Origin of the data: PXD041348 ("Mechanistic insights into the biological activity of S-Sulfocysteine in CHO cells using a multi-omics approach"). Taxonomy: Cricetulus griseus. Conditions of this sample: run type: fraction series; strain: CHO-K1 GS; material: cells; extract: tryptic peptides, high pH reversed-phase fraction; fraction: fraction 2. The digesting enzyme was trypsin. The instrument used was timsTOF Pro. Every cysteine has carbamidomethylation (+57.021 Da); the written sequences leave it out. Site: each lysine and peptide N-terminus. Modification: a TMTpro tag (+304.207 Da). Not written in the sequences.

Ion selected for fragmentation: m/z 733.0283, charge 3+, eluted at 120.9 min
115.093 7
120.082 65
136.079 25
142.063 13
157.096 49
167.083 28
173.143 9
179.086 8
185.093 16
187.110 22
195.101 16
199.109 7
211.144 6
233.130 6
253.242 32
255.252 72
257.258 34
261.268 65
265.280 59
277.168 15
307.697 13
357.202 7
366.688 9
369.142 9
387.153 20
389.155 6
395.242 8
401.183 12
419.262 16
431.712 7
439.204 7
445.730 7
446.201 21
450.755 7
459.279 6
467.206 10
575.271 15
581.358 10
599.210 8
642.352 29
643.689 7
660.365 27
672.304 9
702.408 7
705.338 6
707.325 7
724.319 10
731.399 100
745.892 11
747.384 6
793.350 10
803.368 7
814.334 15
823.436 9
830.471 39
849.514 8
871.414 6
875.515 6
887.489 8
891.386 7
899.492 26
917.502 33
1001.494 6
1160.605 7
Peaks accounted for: immonium F at 120.082, int. PSSD at 387.153, b2 at 419.262, int. PSFN at 446.201, y6 at 575.271, b5-H2O at 642.352, b5 at 660.365, b6 at 731.399, b7 at 830.471, b8-H2O at 899.492, b8 at 917.502
First choice: GGPGSAVSPYPSFNPSSDVA, probability 90%
Modifications: only the fixed ones
Chemical formula: C91[13C]7H146N22[15N]2O33
Explained intensity: 34%
Cleavages seen: 6 of 19
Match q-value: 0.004
Precursor neutral mass: 2196.063 Da
Peptide ends: one end was not made by the enzyme
Residues whose order the peaks leave open: G1-G2, P3-S5, P9-N14, P15-A20